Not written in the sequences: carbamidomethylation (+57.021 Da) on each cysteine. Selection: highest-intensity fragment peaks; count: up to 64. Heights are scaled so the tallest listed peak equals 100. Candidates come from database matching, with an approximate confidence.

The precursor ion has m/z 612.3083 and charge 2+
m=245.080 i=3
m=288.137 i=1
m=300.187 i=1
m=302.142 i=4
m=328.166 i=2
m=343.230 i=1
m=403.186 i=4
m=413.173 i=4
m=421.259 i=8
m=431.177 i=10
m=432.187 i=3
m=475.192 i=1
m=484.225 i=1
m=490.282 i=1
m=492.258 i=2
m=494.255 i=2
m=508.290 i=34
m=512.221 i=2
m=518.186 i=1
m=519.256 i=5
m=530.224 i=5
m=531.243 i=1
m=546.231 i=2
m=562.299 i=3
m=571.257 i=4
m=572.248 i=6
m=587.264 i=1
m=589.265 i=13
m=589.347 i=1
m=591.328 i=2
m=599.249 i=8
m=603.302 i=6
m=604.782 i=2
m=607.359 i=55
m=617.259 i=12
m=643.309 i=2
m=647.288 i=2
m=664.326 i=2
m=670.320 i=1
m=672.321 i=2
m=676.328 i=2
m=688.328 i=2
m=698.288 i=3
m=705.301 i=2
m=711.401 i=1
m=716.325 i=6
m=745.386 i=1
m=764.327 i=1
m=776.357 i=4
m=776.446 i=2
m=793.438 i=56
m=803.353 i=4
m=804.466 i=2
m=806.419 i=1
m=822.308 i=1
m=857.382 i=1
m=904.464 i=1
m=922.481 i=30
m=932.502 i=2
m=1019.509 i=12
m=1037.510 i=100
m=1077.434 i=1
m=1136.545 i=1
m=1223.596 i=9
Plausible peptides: {"SVDEWVSFVR": "99%"}
Modifications: none
Precursor error: +3.1 ppm
Intensity explained: 82%
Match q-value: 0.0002
Measured neutral mass: 1222.602 Da
Residues whose order the peaks leave open: S1-V2, F8-R10
Fragment matches:
245.080	int(DE)
403.186	a4+
413.173	b4-H2O+
421.259	y3+
431.177	b4+
490.282	y4-H2O+
508.290	y4+
519.256	y8++
530.224	int(VDEW)
589.265	a5+
589.347	y5-H2O+
599.249	b5-H2O+
603.302	parent-H2O++
607.359	y5+
617.259	b5+
688.328	a6+
716.325	b6+
793.438	y6+
803.353	b7+
904.464	y7-H2O+
922.481	y7+
1019.509	y8-H2O+
1037.510	y8+

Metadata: Sample species: Phytophthora nicotianae. The sample: material: zoospore flagella membrane fraction; time: zoospore stage; medium: V8 liquid medium, then 2% water agar for 7 days, zoospores released in water; extract: membrane-enriched (Mem-PER), SDS-PAGE gel band in-gel tryptic digest. The protease here was trypsin. The experiment used timsTOF Pro as its mass spectrometer.